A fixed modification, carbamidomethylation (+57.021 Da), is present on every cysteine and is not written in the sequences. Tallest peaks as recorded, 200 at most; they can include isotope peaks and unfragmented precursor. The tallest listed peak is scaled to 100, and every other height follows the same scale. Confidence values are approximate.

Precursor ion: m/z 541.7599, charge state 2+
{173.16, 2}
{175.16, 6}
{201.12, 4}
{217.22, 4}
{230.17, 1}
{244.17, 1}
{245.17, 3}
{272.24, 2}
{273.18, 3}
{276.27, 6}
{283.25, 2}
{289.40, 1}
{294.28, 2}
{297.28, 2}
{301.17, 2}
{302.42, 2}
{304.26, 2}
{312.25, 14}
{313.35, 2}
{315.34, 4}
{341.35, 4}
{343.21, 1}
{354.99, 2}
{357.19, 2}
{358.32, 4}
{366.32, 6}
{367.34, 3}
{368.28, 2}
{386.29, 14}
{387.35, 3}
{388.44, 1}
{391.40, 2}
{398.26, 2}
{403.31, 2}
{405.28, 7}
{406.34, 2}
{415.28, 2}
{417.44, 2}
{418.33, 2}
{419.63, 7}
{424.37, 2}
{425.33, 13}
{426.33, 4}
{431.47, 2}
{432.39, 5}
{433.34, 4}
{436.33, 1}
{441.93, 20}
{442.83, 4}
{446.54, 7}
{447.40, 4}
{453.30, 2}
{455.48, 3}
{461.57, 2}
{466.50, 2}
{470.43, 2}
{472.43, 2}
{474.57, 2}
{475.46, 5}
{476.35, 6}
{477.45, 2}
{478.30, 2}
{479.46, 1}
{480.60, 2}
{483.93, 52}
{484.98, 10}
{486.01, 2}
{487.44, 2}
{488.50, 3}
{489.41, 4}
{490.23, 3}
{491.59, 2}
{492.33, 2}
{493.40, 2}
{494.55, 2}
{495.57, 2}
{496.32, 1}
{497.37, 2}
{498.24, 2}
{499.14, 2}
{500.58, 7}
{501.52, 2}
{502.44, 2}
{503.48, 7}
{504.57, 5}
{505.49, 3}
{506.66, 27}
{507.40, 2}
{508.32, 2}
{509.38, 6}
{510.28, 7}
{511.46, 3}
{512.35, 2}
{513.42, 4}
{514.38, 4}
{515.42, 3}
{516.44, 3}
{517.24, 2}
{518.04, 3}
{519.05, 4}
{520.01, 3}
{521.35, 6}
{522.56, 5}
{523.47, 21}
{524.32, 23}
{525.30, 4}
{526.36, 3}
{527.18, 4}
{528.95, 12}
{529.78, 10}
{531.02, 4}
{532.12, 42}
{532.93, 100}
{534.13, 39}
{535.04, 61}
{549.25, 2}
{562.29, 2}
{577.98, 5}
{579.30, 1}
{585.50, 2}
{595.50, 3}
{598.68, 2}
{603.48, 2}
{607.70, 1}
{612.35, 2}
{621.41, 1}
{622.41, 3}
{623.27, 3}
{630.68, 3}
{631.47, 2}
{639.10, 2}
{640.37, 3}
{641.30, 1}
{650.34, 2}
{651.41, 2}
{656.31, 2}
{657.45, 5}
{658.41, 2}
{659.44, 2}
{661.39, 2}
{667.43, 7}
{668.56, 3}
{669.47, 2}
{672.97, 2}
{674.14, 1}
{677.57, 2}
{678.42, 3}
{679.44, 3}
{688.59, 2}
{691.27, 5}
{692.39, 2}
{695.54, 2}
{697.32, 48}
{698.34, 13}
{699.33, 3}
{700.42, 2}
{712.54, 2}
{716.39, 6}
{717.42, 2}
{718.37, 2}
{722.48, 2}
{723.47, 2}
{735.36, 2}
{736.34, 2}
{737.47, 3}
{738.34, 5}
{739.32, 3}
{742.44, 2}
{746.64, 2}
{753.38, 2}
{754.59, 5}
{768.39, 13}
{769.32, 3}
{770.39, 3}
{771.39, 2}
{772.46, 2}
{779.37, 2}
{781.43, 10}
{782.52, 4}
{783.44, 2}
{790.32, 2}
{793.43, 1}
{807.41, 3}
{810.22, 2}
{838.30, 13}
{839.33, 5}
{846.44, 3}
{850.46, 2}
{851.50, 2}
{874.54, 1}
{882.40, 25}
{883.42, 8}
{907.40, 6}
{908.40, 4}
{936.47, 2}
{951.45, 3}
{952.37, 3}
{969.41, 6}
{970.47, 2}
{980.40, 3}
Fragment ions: 175.16 y1 +R | 276.27 y2 +T | 405.28 y3 +E | 697.32 y5 +YE | 768.39 y6 +A | 882.40 y7 +N | 441.93 y7 2+ | 969.41 y8 +S | 201.12 b2 +LS | 386.29 b4 +NA | 549.25 b5 +Y | 678.42 b6 +E | 807.41 b7 +E | 951.45 y8-H2O | 790.32 b7-NH3 | 173.16 a2 | 532.93 prec-H2O 2+ | 387.35 b4 isotope | 406.34 y3 isotope | 698.34 y5 isotope | 769.32 y6 isotope | 883.42 y7 isotope | 970.47 y8 isotope
Plausible peptides:
- LSNAYEETR (0.99)
Molecular formula: C45H71N13O18
Matched intensity: 27%
Bonds covered: 8 of 8
Source protein: Glycine-rich domain-containing protein 1 (CGI_10000334, K1QZR8)
Position in protein: 246-254
Protein's organism: Magallana gigas
Observed mass: 1081.505 Da

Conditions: The material is from Magallana gigas. Conditions of this sample: material: gill mitochondria; extract: phosphoprotein-enriched mitochondrial proteins. Enzyme: trypsin. MS2 resolution: low (0.5 m/z tolerance).